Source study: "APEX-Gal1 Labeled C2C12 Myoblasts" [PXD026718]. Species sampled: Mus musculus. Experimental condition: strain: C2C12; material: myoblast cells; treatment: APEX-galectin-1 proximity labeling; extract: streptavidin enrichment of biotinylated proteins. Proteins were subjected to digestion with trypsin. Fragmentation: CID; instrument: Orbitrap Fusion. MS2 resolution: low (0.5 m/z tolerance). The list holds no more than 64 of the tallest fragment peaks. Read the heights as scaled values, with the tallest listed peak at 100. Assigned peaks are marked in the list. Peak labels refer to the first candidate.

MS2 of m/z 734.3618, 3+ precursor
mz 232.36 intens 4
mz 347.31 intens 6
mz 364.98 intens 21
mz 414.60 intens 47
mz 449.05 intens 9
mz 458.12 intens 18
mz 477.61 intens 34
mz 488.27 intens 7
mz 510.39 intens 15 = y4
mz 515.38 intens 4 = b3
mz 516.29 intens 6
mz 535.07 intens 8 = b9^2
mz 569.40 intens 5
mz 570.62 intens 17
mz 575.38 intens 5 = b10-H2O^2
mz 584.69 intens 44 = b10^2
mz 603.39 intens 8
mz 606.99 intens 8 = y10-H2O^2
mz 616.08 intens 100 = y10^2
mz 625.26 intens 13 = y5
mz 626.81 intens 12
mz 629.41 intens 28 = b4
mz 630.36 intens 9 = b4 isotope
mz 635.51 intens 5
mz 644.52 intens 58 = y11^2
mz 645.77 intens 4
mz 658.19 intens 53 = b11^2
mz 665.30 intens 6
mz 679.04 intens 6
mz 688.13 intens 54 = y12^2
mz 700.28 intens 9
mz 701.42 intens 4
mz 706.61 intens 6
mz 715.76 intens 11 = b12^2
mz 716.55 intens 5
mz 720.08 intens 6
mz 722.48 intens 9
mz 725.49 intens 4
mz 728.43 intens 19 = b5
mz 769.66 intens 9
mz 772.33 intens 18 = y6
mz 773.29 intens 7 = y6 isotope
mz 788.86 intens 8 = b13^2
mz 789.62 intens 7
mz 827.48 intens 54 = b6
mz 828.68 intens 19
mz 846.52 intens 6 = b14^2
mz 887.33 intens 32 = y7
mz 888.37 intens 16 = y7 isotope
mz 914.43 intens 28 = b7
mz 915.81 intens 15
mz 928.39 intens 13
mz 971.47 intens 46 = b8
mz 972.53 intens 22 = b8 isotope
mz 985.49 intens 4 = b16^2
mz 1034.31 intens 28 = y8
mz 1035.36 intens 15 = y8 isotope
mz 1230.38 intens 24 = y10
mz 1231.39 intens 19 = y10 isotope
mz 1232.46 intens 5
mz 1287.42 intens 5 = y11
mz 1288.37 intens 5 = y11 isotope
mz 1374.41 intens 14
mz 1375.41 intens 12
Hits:
1. (tmt)-N(deam)GINVVSGPVFDFDYDGR - 0.90
Elemental formula: C96[13C]4H146N23[15N]O32
Calculated mass: 2200.0640 Da
Mass error: -0.2 ppm
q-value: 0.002
From protein: Ectonucleotide pyrophosphatase/phosphodiesterase family member 1 (Enpp1, P06802)
Protein positions: 770-787
Observed mass: 2200.064 Da
Order taken from the database: N1-I3, Y15-D16, G17-R18